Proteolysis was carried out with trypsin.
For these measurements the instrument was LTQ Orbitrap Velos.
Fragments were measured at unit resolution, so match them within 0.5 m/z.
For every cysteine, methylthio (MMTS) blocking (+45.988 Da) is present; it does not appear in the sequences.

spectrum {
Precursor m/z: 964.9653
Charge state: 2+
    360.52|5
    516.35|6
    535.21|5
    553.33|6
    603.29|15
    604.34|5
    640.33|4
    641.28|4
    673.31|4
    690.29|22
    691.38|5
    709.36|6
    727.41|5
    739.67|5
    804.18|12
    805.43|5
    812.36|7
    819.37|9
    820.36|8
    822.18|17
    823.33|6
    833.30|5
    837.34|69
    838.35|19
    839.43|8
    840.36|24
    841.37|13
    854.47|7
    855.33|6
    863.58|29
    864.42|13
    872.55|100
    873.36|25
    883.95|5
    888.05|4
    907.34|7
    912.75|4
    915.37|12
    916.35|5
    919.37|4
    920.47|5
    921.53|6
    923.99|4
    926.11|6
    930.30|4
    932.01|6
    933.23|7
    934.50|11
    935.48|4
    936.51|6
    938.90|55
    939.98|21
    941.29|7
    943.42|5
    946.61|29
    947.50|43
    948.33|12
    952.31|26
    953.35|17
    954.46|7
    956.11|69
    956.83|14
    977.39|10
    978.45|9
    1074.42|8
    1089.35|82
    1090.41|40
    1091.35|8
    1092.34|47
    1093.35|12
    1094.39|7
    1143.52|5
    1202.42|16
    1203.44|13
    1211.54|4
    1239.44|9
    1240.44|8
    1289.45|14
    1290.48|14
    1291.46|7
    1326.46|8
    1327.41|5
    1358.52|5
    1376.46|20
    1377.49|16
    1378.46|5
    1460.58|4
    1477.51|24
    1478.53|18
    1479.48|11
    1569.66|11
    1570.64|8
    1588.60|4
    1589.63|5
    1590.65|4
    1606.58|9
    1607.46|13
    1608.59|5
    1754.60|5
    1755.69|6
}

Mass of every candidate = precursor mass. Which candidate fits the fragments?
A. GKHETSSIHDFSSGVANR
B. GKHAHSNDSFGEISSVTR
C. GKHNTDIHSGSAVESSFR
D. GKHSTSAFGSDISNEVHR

A, i.e. GKHETSSIHDFSSGVANR. Matched b and y ions stand at 26 for A, 6 for B, 7 for C and 8 for D.

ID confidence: 0.99
Assignments: 603.29 (y6); 690.29 (y7); 837.34 (y8); 952.31 (y9); 1089.35 (y10); 1202.42 (y11); 1289.45 (y12); 1376.46 (y13); 1477.51 (y14); 1606.58 (y15); 804.18 (y15++); 872.55 (y16++); 936.51 (y17++); 553.33 (b5); 640.33 (b6); 840.36 (b8); 977.39 (b9); 1092.34 (b10); 1239.44 (b11); 1326.46 (b12); 1569.66 (b15); 1754.60 (b17); 673.31 (y7-NH3); 819.37 (y8-H2O); 1358.52 (y13-H2O); 1460.58 (y14-NH3); 1588.60 (y15-H2O); 1589.63 (y15-NH3); 535.21 (b5-H2O); 709.36 (b7-H2O); 822.18 (b8-H2O); 1074.42 (b10-H2O); 812.36 (a8); 1211.54 (a11); 956.11 (precursor-H2O++); 604.34 (y6 isotope); 691.38 (y7 isotope); 838.35 (y8 isotope); 841.37 (b8 isotope); 953.35 (y9 isotope); 1090.41 (y10 isotope); 1093.35 (b10 isotope); 1203.44 (y11 isotope); 1240.44 (b11 isotope); 1290.48 (y12 isotope); 1327.41 (b12 isotope); 1377.49 (y13 isotope); 1478.53 (y14 isotope); 1570.64 (b15 isotope); 1590.65 (y15-NH3 isotope); 1755.69 (b17 isotope)